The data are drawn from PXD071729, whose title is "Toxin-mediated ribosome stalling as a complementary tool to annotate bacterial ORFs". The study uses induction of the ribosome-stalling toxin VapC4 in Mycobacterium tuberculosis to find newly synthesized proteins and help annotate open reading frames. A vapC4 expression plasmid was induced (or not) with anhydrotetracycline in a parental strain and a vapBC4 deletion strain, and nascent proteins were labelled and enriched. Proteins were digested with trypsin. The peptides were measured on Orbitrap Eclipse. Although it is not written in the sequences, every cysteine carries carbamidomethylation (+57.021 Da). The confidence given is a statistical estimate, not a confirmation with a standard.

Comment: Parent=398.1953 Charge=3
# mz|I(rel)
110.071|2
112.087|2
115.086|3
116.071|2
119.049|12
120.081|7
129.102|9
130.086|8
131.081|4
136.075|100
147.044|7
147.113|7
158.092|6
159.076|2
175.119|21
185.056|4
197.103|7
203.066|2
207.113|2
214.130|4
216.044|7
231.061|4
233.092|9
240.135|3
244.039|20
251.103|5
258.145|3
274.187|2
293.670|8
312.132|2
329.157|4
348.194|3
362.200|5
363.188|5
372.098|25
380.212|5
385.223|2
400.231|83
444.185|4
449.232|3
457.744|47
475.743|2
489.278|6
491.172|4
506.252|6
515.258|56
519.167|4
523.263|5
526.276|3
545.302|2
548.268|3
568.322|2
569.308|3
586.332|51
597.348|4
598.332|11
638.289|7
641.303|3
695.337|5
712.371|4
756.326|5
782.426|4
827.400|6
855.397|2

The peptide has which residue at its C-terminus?
Arginine [R].

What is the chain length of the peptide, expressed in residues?
Residue count: 10.

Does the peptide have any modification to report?
None to report.

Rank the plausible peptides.
YDDGRPSQVR, firm, 99%

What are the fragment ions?
immonium R-NH3 at 112.087; immonium Y at 136.075; y1-NH3+ at 158.092; y1+ at 175.119; int. DD-CO at 203.066; int. GR at 214.130; int. DD at 231.061; a2+ at 251.103; y2+ at 274.187; y5++ at 293.670; int. DGR at 329.157; y3-NH3+ at 385.223; y7++ at 400.231; int. DDGR at 444.185; y8-NH3++ at 449.232; y8++ at 457.744; y4+ at 489.278; y9-H2O++ at 506.252; y9++ at 515.258; y5-H2O+ at 568.322; y5-NH3+ at 569.308; y5+ at 586.332; y7-NH3+ at 782.426

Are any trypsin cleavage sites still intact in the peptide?
Zero missed sites.

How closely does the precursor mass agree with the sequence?
The error is +0.7 ppm, given a calculated m/z of 398.1950.

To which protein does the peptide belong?
Conserved protein TB18.5 (TB18.5, L7N657), residues 58 to 67.

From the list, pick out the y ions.
y1, y2, y4, y5, y7, y8 and y9.